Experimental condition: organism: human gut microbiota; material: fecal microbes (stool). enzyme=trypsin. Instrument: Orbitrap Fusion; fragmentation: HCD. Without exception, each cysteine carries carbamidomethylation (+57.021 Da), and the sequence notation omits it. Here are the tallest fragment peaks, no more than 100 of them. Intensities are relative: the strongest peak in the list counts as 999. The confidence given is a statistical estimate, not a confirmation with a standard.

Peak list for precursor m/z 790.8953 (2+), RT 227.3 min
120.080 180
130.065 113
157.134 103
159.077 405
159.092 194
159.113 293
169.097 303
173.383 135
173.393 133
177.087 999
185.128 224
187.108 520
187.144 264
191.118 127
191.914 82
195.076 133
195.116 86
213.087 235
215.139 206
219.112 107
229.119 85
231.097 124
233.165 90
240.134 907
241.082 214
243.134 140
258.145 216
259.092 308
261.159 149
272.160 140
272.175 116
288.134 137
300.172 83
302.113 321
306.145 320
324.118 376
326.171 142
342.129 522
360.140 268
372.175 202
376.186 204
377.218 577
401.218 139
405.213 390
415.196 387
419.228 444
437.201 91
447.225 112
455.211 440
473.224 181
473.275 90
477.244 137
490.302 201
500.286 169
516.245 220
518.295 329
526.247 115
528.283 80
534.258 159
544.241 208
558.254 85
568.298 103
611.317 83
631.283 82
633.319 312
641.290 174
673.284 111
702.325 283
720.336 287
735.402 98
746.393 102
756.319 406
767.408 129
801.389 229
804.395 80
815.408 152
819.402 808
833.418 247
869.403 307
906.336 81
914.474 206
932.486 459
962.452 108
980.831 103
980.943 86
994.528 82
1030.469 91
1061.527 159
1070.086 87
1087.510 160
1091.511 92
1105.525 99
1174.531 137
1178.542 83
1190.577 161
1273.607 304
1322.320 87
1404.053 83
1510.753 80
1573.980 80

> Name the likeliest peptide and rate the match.
VSAFIDWIEETIAS, almost certain

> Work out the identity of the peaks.
imm. F = 120.080; y2-H2O+ = 159.077; imm. W = 159.092; a2+ = 159.113; b2-H2O+ = 169.097; y2+ = 177.087; b2+ = 187.108; b3-H2O+ = 240.134; b3+ = 258.145; y3-H2O+ = 272.160; int SAF-H2O = 288.134; int SAF = 306.145; int EET-H2O = 342.129; int EET = 360.140; int IEE = 372.175; int FID = 376.186; a4+ = 377.218; b4+ = 405.213; int IDW = 415.196; int SAFI = 419.228; int AFID = 447.225; int IEET = 473.224; a5+ = 490.302; b5-H2O+ = 500.286; b5+ = 518.295; int IDWI = 528.283; int DWIE = 544.241; int WIEE = 558.254; b6+ = 633.319; b7-H2O+ = 801.389; b7+ = 819.402; b8-H2O+ = 914.474; b8+ = 932.486; b9+ = 1061.527; b10+ = 1190.577; b11-H2O+ = 1273.607

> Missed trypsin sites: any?
No site was missed.

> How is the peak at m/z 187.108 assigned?
It is b2+ at m/z 187.108: the first 2 residues (VS), charge 1+.

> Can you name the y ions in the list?
y2.

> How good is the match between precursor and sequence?
Against the calculated m/z of 790.8958, the error is -0.6 ppm.